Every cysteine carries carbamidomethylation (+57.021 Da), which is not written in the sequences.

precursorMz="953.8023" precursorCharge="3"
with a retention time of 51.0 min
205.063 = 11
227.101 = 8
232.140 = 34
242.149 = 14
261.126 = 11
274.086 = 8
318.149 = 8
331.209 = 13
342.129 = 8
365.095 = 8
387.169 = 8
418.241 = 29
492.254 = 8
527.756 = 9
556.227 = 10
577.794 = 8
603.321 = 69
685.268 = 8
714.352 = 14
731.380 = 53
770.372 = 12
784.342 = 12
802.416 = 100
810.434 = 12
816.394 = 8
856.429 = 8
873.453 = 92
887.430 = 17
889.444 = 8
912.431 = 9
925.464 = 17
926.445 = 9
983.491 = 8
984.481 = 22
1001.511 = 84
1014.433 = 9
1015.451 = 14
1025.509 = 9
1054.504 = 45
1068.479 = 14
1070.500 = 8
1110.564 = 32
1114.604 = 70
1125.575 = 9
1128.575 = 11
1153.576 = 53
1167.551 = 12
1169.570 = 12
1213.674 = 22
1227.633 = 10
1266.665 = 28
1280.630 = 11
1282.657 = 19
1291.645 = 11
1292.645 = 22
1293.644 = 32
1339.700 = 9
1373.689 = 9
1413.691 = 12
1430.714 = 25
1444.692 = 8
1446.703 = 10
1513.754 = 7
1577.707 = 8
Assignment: no confident match
Observed mass: 2858.385 Da

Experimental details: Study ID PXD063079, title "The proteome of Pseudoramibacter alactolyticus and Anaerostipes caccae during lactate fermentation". Organisms in this study: Anaerostipes caccae and Pseudoramibacter alactolyticus. Recorded for this sample: material: cells; time: mid-exponential phase. Digestion was done with trypsin. Run on Q Exactive, fragmented with HCD.